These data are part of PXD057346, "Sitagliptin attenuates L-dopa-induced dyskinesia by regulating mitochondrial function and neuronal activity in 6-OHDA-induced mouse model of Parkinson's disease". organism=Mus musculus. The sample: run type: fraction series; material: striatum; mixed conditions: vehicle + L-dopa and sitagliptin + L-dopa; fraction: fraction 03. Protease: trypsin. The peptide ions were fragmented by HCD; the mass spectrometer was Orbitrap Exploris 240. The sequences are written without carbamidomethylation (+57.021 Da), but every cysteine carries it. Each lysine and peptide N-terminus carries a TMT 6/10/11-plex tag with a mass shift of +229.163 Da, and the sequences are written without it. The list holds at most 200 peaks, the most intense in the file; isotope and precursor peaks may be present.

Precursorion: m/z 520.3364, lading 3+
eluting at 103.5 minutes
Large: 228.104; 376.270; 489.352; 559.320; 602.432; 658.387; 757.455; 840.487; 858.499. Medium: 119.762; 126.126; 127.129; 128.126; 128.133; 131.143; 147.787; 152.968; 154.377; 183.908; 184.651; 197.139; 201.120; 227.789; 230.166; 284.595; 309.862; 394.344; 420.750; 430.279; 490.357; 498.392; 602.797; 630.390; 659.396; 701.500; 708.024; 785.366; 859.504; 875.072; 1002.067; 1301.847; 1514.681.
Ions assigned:
- y(1) +K, 376.270
- y(2) +L, 489.352
- y(3) +I, 602.432
- y(4) +V, 701.500
- b(2) +LS, 430.279
- b(3) +E, 559.320
- b(4) +V, 658.387
- b(5) +V, 757.455
- b(6) +T, 858.499
- b(6)-18, 840.487
- a(4), 630.390
- int(VT), 201.120
- whole tag, 230.166
- reporter, 126.126
- reporter, 127.129
- reporter, 128.126
- reporter, 128.133
- reporter, 131.143
- y(2) isotope, 490.357
- b(4) isotope, 659.396
- b(6) isotope, 859.504
First choice: LSEVVTVILK
Confidence in the match: very high
Other possibilities: none close
Backbone bonds with an ion: 8 of 9
Measured neutral mass: 1557.987 Da
Stretches of unproven order: L1-S2